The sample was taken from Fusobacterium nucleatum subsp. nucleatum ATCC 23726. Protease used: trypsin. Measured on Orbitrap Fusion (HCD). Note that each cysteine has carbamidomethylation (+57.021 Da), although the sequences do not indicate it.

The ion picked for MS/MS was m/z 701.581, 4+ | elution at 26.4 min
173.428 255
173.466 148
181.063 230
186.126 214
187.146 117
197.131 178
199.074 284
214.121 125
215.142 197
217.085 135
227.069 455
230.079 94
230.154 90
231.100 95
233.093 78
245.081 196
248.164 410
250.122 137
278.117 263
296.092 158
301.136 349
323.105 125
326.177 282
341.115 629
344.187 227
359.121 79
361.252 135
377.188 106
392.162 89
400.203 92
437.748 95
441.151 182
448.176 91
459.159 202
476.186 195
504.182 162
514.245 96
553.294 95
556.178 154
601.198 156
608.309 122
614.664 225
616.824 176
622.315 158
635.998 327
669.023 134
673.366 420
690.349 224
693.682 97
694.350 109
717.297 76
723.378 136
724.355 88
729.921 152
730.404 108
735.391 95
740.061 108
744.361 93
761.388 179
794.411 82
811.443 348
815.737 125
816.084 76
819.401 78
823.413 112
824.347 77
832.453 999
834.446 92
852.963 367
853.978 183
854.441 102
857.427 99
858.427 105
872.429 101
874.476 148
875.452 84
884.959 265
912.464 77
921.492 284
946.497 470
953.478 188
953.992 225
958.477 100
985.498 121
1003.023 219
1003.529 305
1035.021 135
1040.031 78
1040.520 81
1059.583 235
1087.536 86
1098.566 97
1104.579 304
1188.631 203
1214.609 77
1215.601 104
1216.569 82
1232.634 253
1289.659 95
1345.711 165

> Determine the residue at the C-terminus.
Lysine, i.e. K.

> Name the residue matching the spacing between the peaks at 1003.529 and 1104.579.
The step is 101.050; threonine (T) has residue mass 101.048 and matches it.

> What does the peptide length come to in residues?
It contains 22 residues.

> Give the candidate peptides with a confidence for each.
- EDNYNVYHM(+15.99)YIIQTENRNELTK (near certain, 99%)

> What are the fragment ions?
341.12 [b3-H2O]; 227.07 [b2-H2O]; 673.37 [y11²⁺]; 248.16 [y2]; 852.96 [y14-CH4SO²⁺]; 811.44 [y13²⁺]; 636.00 [y15³⁺]; 1003.53 [y8]; 1104.58 [y9]; 921.49 [y15-CH4SO²⁺]; 884.96 [y14²⁺]; 1232.63 [y10]; 690.35 [y16³⁺]; 1003.02 [y16-CH4SO²⁺]; 245.08 [b2]; 953.48 [y15²⁺]; 761.39 [y18³⁺]; 616.82 [y10²⁺]; 1345.71 [y11]; 504.18 [b4-H2O]; 729.92 [y12²⁺]; 874.48 [y7]; 723.38 [y17³⁺]; 217.09 [a2]; 361.25 [y3]; 1035.02 [y16²⁺]; 815.74 [y19³⁺]; 608.31 [y10-NH3²⁺]; 377.19 [internal-YNV]; 1215.60 [y10-NH3]; 514.25 [internal-NVYH]; 437.75 [y7²⁺]; 400.20 [internal-VYH]; 230.15 [y2-H2O]; 392.16 [internal-NYN]; 1087.54 [y9-NH3]; 359.12 [b3]; 1214.61 [y10-H2O]; 717.30 [b6-H2O]
Further peaks fit a co-eluting peptide: ITELNPIADSTTK (2+, m/z 701.88): 215.14 [b2]; 344.19 [b3]; 622.32 [y6]; 832.45 [y8]; 946.50 [y9]; 1059.58 [y10]; 1188.63 [y11]